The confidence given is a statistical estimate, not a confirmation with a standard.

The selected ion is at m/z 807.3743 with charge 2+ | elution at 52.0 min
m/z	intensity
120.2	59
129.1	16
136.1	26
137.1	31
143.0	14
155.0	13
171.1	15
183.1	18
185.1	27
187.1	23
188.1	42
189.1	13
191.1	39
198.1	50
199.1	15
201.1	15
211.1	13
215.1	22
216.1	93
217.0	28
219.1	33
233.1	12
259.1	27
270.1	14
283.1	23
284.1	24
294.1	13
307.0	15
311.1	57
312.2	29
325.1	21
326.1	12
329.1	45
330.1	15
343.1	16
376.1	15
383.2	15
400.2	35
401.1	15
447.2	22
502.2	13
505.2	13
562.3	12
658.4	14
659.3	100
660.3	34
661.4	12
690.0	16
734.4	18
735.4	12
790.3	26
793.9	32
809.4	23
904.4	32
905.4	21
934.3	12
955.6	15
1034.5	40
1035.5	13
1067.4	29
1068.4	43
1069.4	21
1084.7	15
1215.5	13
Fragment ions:
  155.0 y1 +K(+8.01)
  284.1 y2 +E
  447.2 y3 +Y
  562.3 y4 +D
  659.3 y5 +P
  790.3 y6 +M
  904.4 y7 +N
  1067.4 y8 +Y
  216.1 b2 +NT
  329.1 b3 +I
  400.2 b4 +A
  137.1 y1-H2O
  198.1 b2-H2O
  311.1 b3-H2O
  383.2 b4-NH3
  1034.5 b9-H2O
  188.1 a2
  120.2 Imm-F
  136.1 Imm-Y
  660.3 y5+i
  905.4 y7+i
  1035.5 b9-H2O+i
Candidates, best first:
1) NTIAFYNMPDYEK(+8.01)	0.99
Modified residues: a heavy SILAC label on K13
Mass error: +1.1 ppm
Explained intensity: 51%
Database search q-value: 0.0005
Protein match: DNA topoisomerase 2 (TOP2, P06786)
Position in protein: 574-586

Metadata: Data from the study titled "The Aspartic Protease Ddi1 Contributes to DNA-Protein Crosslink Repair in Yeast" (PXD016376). Species sampled: Saccharomyces cerevisiae. Sample details: material: chromatin fraction. The protease here was trypsin. Spectra from Orbitrap Fusion, fragmentation method HCD. MS2 resolution: low (0.5 m/z tolerance).